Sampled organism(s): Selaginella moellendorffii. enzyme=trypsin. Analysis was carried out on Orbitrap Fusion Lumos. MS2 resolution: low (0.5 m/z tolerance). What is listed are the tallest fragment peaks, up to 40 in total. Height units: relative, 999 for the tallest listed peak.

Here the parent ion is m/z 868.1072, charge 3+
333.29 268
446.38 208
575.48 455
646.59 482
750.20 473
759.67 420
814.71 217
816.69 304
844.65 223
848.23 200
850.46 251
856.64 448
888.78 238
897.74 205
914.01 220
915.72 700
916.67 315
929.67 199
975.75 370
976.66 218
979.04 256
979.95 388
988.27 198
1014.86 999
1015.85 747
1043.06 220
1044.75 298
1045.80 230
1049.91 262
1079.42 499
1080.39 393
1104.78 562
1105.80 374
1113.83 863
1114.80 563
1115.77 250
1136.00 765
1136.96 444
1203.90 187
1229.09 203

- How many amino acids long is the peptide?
  Length: 26 residues.

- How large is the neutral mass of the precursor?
  It comes to 2601.300 Da, via (m/z − 1.00728) × 3.

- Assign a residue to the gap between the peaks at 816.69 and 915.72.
  Spacing 99.03 -> valine (V), residue mass 99.07.

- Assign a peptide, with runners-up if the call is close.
  TAADLGSEAVVVSAQVESELAELDAK
Est. probability: 0.99

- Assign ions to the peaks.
  y3 (333.29), y4 (446.38), y5 (575.48), y6 (646.59), b16²⁺ (750.20), y7 (759.67), b17²⁺ (814.71), b9 (816.69), y16²⁺ (844.65), y8 (888.78), b10-H2O (897.74), b10 (915.72), b10 isotope (916.67), y18²⁺ (929.67), y9 (975.75), y9 isotope (976.66), b20²⁺ (979.04), b21²⁺ (1014.86), b22²⁺ (1079.42), y10 (1104.78), y10 isotope (1105.80), b12 (1113.83), b12 isotope (1114.80), b23²⁺ (1136.00), y11 (1203.90), b25²⁺ (1229.09)

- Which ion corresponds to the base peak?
  m/z 1014.86 is due to b21²⁺, that is, the first 21 residues (TAADLGSEAVVVSAQVESELA), charge 2+.